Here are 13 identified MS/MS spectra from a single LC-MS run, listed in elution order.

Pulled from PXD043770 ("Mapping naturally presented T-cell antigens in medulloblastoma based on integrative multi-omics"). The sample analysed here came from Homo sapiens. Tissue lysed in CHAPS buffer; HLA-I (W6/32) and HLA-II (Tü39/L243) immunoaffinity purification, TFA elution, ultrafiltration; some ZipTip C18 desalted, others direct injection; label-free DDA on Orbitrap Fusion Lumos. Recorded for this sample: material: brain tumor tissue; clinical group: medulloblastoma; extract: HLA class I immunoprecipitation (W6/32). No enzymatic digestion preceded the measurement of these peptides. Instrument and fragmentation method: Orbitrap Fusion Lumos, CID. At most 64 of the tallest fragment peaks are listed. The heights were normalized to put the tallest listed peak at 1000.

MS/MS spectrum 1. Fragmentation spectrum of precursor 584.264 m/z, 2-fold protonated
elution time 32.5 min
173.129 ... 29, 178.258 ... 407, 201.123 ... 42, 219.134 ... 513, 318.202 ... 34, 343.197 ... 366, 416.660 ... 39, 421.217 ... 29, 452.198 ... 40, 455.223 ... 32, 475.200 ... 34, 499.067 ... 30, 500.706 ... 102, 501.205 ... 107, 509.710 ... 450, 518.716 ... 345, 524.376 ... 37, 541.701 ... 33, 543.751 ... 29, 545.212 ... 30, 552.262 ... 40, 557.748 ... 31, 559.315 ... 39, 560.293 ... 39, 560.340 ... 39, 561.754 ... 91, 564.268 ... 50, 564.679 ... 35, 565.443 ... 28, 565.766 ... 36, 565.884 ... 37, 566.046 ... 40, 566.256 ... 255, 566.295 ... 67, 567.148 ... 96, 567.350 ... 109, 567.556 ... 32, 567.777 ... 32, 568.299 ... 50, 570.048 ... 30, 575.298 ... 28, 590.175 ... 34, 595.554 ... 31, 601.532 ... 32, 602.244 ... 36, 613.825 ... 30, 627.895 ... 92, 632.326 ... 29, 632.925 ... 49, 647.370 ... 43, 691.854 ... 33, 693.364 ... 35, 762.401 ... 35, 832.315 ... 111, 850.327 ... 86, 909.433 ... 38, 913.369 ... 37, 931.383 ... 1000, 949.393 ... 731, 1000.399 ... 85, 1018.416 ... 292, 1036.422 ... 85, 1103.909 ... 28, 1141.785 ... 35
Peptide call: EEM(ox)DSNKVSL
Estimated confidence: confident
Also possible: n/a
Neutral mass: 1166.513 Da
Marked peaks: 201.123 y2-H2O; 219.134 y2; 318.202 y3; 416.660 b7-H2O++; 455.223 y8++; 475.200 b8++; 509.710 b9-H2O++; 518.716 b9++; 552.262 precursor-CH4SO++; 560.340 y5; 590.175 b5-H2O; 647.370 y6; 762.401 y7; 832.315 b7-H2O; 850.327 b7; 909.433 y8; 931.383 b8-H2O; 949.393 b8; 1018.416 b9-H2O; 1036.422 b9

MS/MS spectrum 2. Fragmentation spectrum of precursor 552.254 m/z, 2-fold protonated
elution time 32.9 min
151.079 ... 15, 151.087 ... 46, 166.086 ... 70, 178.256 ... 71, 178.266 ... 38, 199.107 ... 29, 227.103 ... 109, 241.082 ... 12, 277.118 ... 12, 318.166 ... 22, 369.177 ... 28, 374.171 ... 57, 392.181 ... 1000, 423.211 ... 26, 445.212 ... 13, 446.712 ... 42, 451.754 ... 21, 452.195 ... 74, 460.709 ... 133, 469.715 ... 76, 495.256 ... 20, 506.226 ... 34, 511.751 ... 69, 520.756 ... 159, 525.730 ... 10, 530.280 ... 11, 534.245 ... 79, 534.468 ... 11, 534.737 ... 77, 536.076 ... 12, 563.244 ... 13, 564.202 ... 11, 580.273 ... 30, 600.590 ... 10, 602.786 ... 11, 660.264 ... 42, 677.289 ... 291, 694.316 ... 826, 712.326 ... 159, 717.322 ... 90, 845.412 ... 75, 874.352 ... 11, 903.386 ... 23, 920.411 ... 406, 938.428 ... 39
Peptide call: EEKPNNPEF
Estimated confidence: confident
Also possible: n/a
Neutral mass: 1102.493 Da
Marked peaks: 166.086 y1; 199.107 int PE-CO; 227.103 int PE; 241.082 b2-H2O; 277.118 y2-H2O; 369.177 b3-H2O; 374.171 y3-H2O; 392.181 y3; 423.211 y7++; 460.709 b8-H2O++; 469.715 b8++; 506.226 y4; 580.273 b5-H2O; 694.316 b6-H2O; 712.326 b6; 717.322 y6; 845.412 y7; 920.411 b8-H2O; 938.428 b8

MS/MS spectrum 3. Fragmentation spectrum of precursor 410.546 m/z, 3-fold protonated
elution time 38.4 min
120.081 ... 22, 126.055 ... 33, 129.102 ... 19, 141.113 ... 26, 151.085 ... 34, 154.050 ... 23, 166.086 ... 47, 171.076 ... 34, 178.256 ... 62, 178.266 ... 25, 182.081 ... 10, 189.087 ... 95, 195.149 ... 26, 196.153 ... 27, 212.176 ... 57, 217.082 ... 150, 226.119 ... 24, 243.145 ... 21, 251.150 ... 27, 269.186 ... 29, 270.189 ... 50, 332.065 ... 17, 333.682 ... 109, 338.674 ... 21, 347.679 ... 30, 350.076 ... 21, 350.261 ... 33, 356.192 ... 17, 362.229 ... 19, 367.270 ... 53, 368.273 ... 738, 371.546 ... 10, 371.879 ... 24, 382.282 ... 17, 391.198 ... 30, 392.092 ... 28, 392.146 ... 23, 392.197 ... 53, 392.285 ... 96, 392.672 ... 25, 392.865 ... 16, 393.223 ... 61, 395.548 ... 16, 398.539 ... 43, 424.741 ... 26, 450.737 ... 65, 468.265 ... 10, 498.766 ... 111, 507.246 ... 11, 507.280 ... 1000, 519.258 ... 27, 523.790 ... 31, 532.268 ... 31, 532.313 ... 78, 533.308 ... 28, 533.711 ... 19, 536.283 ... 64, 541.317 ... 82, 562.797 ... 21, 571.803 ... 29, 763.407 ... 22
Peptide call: SEIHNLQNKF
Estimated confidence: confident
Also possible: n/a
Neutral mass: 1228.616 Da
Marked peaks: 120.081 imm F; 166.086 y1; 189.087 a2; 217.082 b2; 243.145 int NK; 251.150 int IH; 338.674 b6-H2O++; 347.679 b6++; 356.192 int NLQ; 391.198 y3-NH3; 450.737 y7++; 498.766 y8-NH3++; 507.280 y8++; 519.258 y4-NH3; 536.283 y4; 562.797 y9-H2O++; 571.803 y9++; 763.407 y6

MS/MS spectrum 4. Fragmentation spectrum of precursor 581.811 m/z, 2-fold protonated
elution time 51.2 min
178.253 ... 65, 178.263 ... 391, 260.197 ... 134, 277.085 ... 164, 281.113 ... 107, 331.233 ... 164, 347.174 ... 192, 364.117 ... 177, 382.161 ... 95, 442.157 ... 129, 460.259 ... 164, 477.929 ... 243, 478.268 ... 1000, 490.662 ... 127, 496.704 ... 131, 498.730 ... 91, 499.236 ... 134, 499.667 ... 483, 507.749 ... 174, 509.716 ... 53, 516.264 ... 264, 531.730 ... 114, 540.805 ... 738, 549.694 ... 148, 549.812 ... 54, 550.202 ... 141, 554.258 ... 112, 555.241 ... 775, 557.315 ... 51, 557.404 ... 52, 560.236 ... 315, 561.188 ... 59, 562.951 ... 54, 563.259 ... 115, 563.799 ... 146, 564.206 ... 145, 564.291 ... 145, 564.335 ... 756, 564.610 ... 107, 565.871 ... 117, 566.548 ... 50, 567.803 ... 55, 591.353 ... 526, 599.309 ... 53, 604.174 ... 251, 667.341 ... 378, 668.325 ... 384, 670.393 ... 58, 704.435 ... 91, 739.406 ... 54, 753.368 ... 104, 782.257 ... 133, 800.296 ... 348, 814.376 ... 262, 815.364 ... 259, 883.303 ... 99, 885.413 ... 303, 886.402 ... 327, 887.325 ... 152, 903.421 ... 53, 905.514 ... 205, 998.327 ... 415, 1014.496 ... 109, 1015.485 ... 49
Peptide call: QESNLIM(ox)AKL
Estimated confidence: confident
Also possible: n/a
Neutral mass: 1161.607 Da
Marked peaks: 260.197 y2; 331.233 y3; 347.174 int M(ox)AK; 442.157 b4-NH3; 460.259 y4-H2O; 478.268 y4; 507.749 b9-NH3++; 516.264 b9++; 549.812 precursor-CH4SO++; 554.258 b5-H2O; 555.241 b5-NH3; 591.353 y5; 667.341 b6-H2O; 668.325 b6-NH3; 704.435 y6; 814.376 b7-H2O; 815.364 b7-NH3; 885.413 b8-H2O; 886.402 b8-NH3; 903.421 b8; 905.514 y8; 1014.496 b9-NH3

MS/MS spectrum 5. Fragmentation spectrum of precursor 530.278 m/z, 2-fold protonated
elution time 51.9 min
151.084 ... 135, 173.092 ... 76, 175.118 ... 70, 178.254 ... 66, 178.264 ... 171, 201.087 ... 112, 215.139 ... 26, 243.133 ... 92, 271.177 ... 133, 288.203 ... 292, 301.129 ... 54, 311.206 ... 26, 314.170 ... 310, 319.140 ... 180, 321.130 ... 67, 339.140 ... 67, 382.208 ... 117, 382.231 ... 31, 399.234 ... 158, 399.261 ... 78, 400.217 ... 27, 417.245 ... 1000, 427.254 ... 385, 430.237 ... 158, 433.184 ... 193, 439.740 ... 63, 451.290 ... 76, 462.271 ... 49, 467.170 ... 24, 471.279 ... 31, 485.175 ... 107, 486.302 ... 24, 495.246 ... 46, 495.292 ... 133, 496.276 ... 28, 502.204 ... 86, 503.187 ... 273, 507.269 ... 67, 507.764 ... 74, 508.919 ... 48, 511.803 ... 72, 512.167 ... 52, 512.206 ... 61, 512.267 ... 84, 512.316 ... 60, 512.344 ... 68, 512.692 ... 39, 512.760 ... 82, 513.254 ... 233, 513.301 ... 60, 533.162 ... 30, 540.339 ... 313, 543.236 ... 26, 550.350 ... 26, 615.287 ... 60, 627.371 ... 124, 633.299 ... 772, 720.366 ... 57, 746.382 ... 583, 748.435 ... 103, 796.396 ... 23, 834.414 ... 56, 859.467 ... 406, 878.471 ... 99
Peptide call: AEILLSNHY
Estimated confidence: confident
Also possible: n/a
Neutral mass: 1058.541 Da
Marked peaks: 173.092 a2; 201.087 b2; 215.139 int EI-CO; 243.133 int EI; 301.129 y2-H2O; 314.170 b3; 319.140 y2; 321.130 int SNH-H2O; 339.140 int SNH; 399.261 a4; 427.254 b4; 430.237 y7++; 433.184 y3; 439.740 b8++; 502.204 y4-H2O; 503.187 y4-NH3; 512.344 a5; 540.339 b5; 615.287 y5-H2O; 627.371 b6; 633.299 y5; 746.382 y6; 859.467 y7; 878.471 b8

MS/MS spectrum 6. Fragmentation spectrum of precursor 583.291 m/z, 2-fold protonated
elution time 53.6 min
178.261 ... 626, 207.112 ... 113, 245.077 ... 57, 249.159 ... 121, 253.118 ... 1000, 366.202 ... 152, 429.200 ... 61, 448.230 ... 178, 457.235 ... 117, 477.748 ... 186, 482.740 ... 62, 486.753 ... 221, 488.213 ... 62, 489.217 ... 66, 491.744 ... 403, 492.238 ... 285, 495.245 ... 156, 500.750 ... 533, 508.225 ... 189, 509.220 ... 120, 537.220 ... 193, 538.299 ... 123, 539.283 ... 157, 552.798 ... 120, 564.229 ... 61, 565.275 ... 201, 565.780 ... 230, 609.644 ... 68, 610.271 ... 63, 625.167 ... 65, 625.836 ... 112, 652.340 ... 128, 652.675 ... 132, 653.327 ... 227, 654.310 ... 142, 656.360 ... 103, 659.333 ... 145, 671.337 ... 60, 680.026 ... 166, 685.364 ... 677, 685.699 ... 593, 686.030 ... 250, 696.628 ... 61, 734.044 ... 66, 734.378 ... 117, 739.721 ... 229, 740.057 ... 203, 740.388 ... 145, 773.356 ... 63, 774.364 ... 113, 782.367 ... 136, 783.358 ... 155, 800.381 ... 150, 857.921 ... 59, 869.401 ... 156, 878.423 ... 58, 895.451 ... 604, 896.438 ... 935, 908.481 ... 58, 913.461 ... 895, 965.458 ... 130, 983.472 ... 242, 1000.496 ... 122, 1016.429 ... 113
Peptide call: QEKVADEISF
Estimated confidence: confident
Also possible: n/a
Neutral mass: 1164.567 Da
Marked peaks: 245.077 int DE; 253.118 y2; 366.202 y3; 429.200 int ADEI; 448.230 b8-H2O++; 457.235 b8++; 491.744 b9-H2O++; 492.238 b9-NH3++; 495.245 y4; 500.750 b9++; 538.299 b5-H2O; 539.283 b5-NH3; 610.271 y5; 653.327 b6-H2O; 654.310 b6-NH3; 671.337 b6; 782.367 b7-H2O; 783.358 b7-NH3; 800.381 b7; 895.451 b8-H2O; 896.438 b8-NH3; 908.481 y8; 913.461 b8; 983.472 b9-NH3; 1000.496 b9

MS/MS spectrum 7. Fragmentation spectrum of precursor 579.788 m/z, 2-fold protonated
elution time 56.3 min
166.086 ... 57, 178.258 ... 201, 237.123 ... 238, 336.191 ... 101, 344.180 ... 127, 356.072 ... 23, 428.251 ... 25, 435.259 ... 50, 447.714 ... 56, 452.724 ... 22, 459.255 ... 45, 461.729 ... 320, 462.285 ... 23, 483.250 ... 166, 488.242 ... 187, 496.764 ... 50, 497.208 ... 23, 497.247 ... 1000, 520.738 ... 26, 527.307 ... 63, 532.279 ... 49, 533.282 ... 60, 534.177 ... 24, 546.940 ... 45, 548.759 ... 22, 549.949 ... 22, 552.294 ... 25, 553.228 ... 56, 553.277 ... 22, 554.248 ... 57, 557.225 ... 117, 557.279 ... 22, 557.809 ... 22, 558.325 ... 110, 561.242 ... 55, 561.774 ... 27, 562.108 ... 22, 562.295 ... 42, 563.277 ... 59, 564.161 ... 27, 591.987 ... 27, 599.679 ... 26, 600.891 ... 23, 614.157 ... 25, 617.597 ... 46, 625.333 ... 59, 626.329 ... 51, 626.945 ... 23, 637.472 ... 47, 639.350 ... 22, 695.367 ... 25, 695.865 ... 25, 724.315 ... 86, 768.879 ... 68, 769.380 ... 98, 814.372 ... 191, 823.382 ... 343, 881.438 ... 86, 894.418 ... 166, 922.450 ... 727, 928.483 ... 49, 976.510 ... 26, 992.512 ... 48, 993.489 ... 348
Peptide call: TEKDSYVVAF
Estimated confidence: confident
Also possible: n/a
Neutral mass: 1157.561 Da
Marked peaks: 166.086 y1; 237.123 y2; 336.191 y3; 435.259 y4; 452.724 b8-H2O++; 461.729 b8++; 488.242 b9-H2O++; 497.247 b9++; 724.315 b6; 823.382 b7; 922.450 b8; 928.483 y8; 993.489 b9

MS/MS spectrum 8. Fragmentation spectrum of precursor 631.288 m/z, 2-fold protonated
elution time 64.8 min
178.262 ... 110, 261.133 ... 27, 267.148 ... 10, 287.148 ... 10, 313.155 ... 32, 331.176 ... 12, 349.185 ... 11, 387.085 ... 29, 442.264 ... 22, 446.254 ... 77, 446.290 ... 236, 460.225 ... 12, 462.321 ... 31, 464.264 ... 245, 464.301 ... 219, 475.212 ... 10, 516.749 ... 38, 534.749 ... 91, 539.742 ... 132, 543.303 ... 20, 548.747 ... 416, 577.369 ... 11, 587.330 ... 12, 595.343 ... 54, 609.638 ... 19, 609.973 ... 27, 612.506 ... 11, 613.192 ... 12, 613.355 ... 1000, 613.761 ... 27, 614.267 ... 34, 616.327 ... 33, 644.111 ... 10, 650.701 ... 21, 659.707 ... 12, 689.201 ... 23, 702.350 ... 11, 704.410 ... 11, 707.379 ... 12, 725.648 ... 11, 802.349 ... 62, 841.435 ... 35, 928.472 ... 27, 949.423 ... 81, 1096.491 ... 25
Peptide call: GEM(ox)SPQRFFF
Estimated confidence: confident
Also possible: n/a
Neutral mass: 1260.561 Da
Marked peaks: 313.155 y2; 460.225 y3; 475.212 b8++; 539.742 b9-H2O++; 548.747 b9++; 616.327 y4; 802.349 b7; 841.435 y6; 928.472 y7; 949.423 b8; 1096.491 b9

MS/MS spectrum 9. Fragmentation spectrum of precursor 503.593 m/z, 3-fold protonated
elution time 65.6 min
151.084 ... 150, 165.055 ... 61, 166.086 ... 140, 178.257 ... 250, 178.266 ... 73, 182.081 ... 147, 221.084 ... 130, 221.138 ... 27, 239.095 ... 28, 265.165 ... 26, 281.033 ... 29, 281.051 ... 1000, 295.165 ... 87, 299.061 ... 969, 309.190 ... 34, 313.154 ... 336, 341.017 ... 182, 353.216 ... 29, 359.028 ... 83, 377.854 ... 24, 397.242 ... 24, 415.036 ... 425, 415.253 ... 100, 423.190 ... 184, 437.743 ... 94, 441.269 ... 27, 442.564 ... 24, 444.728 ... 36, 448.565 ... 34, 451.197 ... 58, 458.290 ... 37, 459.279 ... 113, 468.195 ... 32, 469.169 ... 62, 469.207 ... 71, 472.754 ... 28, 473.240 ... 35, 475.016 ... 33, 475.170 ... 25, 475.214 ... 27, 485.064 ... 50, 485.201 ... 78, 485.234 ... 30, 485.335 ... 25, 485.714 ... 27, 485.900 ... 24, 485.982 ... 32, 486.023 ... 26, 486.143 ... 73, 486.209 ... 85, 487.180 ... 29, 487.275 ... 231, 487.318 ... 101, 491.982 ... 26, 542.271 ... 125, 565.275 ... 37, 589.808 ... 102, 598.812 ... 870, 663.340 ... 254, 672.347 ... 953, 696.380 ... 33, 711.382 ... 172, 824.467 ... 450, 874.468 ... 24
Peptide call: RYSSAFTNRIFF
Estimated confidence: probable
Also possible: n/a
Neutral mass: 1507.757 Da
Marked peaks: 166.086 y1; 313.154 y2; 472.754 y7++; 542.271 b9++; 565.275 b5; 589.808 b10-H2O++; 598.812 b10++; 663.340 b11-H2O++; 672.347 b11++; 696.380 y5

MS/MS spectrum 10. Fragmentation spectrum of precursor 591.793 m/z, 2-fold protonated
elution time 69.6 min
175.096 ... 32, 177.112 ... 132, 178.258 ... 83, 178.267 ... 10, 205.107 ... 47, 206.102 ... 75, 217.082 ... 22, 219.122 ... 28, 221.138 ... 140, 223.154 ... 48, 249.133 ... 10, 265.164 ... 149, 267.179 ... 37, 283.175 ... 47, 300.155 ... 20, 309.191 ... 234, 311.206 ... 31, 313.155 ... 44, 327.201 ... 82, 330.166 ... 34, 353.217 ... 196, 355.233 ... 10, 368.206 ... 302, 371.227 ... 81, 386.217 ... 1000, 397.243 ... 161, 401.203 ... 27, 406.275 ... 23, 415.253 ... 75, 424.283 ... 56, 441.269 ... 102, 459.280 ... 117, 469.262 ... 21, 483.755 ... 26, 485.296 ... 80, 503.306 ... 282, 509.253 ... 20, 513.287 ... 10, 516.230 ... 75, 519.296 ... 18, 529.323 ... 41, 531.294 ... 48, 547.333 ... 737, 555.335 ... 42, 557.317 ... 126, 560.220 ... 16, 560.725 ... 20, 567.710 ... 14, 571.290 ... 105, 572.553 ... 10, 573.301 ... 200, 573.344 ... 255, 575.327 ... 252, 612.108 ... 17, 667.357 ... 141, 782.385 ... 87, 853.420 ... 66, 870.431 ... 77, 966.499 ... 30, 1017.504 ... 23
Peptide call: SEIADPTRFF
Estimated confidence: probable
Also possible: n/a
Neutral mass: 1181.571 Da
Marked peaks: 217.082 b2; 313.155 y2; 330.166 b3; 401.203 b4; 483.755 y8++; 509.253 b9++; 516.230 b5; 667.357 y5; 782.385 y6; 853.420 y7; 870.431 b8; 966.499 y8; 1017.504 b9

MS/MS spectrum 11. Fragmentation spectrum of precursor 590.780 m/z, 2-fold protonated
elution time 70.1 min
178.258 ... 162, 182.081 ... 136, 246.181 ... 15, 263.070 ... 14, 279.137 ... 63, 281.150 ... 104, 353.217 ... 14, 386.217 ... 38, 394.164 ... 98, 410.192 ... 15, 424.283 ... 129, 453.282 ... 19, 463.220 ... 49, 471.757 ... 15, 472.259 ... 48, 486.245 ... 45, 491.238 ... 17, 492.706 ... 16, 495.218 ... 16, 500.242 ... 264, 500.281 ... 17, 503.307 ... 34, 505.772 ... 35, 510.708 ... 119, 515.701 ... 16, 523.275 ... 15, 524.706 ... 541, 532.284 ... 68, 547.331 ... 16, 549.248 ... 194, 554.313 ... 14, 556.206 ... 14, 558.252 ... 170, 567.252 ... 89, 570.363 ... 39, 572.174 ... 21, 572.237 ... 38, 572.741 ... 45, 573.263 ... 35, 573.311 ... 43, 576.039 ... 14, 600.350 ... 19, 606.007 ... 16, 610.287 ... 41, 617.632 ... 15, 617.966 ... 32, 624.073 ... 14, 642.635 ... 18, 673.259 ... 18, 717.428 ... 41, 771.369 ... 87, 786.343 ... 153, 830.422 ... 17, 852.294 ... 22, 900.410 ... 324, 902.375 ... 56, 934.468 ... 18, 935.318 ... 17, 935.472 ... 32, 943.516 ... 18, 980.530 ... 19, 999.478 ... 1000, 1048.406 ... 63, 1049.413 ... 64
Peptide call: DELHYLEVY
Estimated confidence: confident
Also possible: n/a
Neutral mass: 1179.545 Da
Marked peaks: 182.081 y1; 281.150 y2; 410.192 y3; 491.238 b8-H2O++; 495.218 b4; 500.242 b8++; 523.275 y4; 771.369 b6; 900.410 b7; 999.478 b8

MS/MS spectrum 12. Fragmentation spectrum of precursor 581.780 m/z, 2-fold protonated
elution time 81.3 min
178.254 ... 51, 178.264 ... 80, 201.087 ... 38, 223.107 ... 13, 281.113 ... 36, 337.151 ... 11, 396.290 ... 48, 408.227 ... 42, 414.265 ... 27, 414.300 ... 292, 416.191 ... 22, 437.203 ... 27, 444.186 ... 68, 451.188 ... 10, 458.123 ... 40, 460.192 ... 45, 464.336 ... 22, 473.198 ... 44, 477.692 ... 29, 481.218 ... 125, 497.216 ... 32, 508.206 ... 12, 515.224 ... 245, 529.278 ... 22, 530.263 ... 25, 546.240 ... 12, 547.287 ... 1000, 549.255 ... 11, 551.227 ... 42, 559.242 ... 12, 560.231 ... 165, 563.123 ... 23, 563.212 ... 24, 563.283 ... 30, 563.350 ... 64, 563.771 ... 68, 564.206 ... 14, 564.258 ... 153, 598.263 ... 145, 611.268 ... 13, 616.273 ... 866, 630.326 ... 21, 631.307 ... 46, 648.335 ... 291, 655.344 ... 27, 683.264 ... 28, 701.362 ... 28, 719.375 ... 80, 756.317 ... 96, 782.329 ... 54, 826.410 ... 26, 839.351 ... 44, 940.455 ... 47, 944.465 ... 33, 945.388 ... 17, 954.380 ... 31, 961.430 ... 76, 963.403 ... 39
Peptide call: AEGWATPLNGF
Estimated confidence: confident
Also possible: n/a
Neutral mass: 1161.545 Da
Marked peaks: 201.087 b2; 223.107 y2; 337.151 y3; 416.191 a4; 444.186 b4; 497.216 b5-H2O; 515.224 b5; 530.263 y5-NH3; 547.287 y5; 598.263 b6-H2O; 616.273 b6; 630.326 y6-H2O; 631.307 y6-NH3; 648.335 y6; 701.362 y7-H2O; 719.375 y7; 826.410 b8; 940.455 b9; 944.465 y9-H2O

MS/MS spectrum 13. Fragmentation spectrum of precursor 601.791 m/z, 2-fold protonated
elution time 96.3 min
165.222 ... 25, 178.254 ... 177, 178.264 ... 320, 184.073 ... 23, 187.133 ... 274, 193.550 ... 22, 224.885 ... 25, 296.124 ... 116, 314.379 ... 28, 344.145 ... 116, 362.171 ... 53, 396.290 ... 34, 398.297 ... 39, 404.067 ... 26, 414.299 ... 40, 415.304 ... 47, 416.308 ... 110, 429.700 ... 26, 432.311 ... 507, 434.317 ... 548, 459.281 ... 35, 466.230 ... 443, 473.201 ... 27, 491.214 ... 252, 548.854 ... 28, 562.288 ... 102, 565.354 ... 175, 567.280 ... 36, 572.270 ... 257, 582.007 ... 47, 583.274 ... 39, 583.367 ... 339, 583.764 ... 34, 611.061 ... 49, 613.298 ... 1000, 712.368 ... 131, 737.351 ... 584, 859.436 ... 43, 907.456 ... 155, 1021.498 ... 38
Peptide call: DEVFVFGLNY
Estimated confidence: confident
Also possible: n/a
Neutral mass: 1201.567 Da
Marked peaks: 296.124 y2; 344.145 b3; 466.230 y4; 473.201 b4-H2O; 491.214 b4; 572.270 b5-H2O; 613.298 y5; 712.368 y6; 737.351 b6; 859.436 y7; 907.456 b8; 1021.498 b9